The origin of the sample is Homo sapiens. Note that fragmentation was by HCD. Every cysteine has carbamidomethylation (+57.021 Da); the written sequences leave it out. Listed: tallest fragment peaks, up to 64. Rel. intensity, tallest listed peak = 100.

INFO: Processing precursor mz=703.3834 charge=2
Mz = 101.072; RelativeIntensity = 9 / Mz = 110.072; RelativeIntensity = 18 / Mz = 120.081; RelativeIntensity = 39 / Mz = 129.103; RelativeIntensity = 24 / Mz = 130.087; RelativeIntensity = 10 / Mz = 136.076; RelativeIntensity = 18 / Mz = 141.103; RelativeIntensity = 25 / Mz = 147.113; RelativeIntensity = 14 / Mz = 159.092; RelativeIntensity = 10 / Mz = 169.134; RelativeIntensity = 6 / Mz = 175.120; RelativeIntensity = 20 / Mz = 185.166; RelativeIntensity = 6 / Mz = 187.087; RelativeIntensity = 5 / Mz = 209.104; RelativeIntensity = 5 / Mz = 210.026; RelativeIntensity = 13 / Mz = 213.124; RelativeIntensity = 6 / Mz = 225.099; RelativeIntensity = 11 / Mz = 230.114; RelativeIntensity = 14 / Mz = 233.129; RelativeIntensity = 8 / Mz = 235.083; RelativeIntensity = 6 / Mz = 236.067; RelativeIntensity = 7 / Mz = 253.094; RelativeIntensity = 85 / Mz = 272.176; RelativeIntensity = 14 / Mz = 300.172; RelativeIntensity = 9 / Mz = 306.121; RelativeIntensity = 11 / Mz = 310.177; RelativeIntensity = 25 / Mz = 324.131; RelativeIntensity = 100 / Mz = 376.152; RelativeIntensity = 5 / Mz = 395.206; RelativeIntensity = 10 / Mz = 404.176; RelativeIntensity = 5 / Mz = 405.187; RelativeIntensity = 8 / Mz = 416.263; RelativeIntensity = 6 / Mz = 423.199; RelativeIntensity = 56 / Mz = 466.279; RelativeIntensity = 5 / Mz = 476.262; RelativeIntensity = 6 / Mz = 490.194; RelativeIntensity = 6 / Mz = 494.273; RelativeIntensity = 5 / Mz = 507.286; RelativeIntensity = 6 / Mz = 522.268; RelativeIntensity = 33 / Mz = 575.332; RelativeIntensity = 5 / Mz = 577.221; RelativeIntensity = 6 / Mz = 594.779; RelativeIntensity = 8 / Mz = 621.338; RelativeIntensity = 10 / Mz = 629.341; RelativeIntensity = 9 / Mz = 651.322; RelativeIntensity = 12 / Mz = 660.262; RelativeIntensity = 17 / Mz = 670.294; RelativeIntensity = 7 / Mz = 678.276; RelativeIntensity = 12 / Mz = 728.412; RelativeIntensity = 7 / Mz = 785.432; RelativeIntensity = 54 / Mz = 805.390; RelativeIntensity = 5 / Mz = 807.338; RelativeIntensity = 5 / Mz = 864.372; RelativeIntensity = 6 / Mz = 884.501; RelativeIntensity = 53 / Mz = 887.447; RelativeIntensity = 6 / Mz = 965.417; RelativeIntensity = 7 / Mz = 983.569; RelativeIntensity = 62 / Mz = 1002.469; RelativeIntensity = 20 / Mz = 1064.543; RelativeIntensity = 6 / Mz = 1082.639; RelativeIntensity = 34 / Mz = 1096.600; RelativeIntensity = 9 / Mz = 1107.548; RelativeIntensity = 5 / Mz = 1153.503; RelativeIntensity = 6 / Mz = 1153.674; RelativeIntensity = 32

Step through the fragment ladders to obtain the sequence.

Precursor m/z 703.3834 at 2+ works out to 1404.752 Da neutral mass.

y ladder (C-terminus first), start = water + proton (19.018):
y2 213.124: +194.106 = a mass that would fit P + P
y3 310.177: +97.053 = P
y4 466.279: +156.102 = R
y5 629.341: +163.062 = Y
y6 728.412: +99.071 = V
y7 785.432: +57.020 = G
y8 884.501: +99.069 = V
y9 983.569: +99.068 = V
y10 1082.639: +99.070 = V
y11 1153.674: +71.035 = A
From the end of the y ladder to the whole peptide (MH+): 252.09 = a gap (could be D + H, in either order)

The b ions, taken from the N-terminus, build up from a proton (1.007):
b2 253.094: +252.087 = a gap (could be D + H, in either order)
b3 324.131: +71.037 = A
b4 423.199: +99.068 = V
b5 522.268: +99.069 = V
b6 621.338: +99.070 = V
b 1096.600: +475.262 = a stretch of undetermined residues
Delta (MH+ - H2O - last b): 291.15 = a gap (could be K + Y, in either order)

That gives {252.087}AVVVGVYRP{194.106}; these steps do not settle the rest.

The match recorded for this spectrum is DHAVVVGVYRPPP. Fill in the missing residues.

- DH: calculated 252.086, observed 252.087
- PP: calculated 194.106, observed 194.106
Its calculated mass is 1404.751 Da, and the precursor gives 1404.752.

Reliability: 99%
Fragment annotation: b3 324.131, b2 253.094, y9 983.569, b4 423.199, y7 785.432, y8 884.501, y10 1082.639, b5 522.268, y11 1153.674, y3 310.177, immonium Y 136.076, immonium H 110.072, a2 225.099, b3-H2O 306.121, a4 395.206, b6 621.338, y5 629.341, b10 1096.600, b4-H2O 405.187, y6 728.412, y2 213.124, int(GVYR) 476.262, b2-H2O 235.083, int(HA) 209.104, a5 494.273, y4 466.279